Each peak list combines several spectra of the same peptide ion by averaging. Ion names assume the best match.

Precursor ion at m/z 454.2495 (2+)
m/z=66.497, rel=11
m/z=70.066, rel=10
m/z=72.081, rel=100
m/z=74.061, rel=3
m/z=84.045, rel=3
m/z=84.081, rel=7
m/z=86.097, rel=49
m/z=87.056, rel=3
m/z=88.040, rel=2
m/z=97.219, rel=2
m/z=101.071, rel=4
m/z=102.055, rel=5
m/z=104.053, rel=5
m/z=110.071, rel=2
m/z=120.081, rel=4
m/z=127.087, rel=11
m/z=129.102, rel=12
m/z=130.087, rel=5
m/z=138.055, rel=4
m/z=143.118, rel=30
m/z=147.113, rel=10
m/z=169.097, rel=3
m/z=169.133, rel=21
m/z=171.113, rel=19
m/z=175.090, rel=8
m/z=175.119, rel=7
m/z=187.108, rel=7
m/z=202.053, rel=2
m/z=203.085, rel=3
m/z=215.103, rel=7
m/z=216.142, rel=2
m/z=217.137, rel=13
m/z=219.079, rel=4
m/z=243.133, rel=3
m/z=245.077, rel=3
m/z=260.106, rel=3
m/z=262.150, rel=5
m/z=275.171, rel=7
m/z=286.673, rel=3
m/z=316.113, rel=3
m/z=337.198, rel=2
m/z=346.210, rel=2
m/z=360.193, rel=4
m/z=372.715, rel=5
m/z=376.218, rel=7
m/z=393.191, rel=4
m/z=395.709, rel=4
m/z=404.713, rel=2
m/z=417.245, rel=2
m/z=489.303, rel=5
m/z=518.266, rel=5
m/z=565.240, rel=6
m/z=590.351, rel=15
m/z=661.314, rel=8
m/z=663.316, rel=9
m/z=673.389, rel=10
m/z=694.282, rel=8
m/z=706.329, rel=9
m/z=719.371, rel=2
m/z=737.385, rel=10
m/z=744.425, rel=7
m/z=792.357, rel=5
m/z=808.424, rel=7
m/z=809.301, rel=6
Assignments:
m/z 72.081: V immonium
m/z 74.061: T immonium
m/z 84.081: K-NH3 immonium
m/z 86.097: L/I immonium
m/z 104.053: M immonium
m/z 129.102: y1-H2O
m/z 130.087: y1-NH3
m/z 143.118: a2
m/z 147.113: y1
m/z 171.113: b2
m/z 219.079: int(AM(+15.99))
m/z 275.171: y3
m/z 286.673: y6-H2O^2
m/z 360.193: y7-H2O^2
m/z 372.715: y8-CH4SO^2
m/z 376.218: y4
m/z 395.709: y8-H2O^2
m/z 404.713: y8^2
m/z 489.303: y5
m/z 590.351: y6
m/z 673.389: y7-CH4SO
m/z 719.371: y7-H2O
m/z 737.385: y7
m/z 744.425: y8-CH4SO
m/z 808.424: y8
Proposed peptide: VAM(+15.99)TLTGAK
Confidence in the match: 99%
PTMs: oxidation on M3; Molecular formula: C38H70N10O13S; Calculated monoisotopic mass: 906.4845 Da; Bond coverage: 7 of 8; From protein: L-lactate dehydrogenase (lldD, P33232); Residues whose order the peaks leave open: G7-A8

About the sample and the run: Origin (species): Escherichia coli. Note that fragmentation was by HCD.